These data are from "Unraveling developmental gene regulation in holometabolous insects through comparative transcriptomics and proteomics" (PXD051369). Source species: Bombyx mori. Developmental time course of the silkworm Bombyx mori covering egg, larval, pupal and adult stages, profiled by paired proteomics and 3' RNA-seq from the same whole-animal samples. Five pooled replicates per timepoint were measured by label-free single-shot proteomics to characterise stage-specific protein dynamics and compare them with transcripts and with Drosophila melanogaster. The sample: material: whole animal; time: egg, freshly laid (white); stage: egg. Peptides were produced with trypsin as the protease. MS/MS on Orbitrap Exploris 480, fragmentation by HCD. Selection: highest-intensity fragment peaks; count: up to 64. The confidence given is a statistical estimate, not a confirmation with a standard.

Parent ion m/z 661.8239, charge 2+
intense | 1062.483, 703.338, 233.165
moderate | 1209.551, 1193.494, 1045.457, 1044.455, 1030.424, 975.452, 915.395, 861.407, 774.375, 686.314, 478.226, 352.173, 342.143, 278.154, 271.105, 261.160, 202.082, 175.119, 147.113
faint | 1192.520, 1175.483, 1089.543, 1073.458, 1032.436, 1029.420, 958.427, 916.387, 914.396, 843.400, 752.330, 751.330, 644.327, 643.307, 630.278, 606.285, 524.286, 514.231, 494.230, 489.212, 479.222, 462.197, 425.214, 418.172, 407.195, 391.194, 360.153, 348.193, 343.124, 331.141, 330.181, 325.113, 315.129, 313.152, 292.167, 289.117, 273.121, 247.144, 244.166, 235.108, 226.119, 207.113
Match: IFSNSAPQSSER
Reliability: very strong
Modifications: none | Precursor mass error: +5.3 ppm | Explained intensity: 77% | Backbone bonds with an ion: 10 of 11 | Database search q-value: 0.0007 | Neutral mass: 1321.633 Da
Fragment ions:
y1 175.12
internal SN 202.08
internal FS-CO 207.11
internal PQ 226.12
a2 233.17
internal FS 235.11
b2 261.16
internal SNS-H2O 271.11
internal NSA 273.12
internal SNS 289.12
internal PQS 313.15
b3-H2O 330.18
b3 348.19
y6²⁺ 352.17
internal SNSA 360.15
y3 391.19
y4 478.23
y9-H2O²⁺ 479.22
y5 606.29
y6-NH3 686.31
y6 703.34
y7 774.38
y8-H2O 843.40
y8 861.41
y9-NH3 958.43
y9 975.45
y10-NH3 1045.46
y10 1062.48
y11-NH3 1192.52
y11 1209.55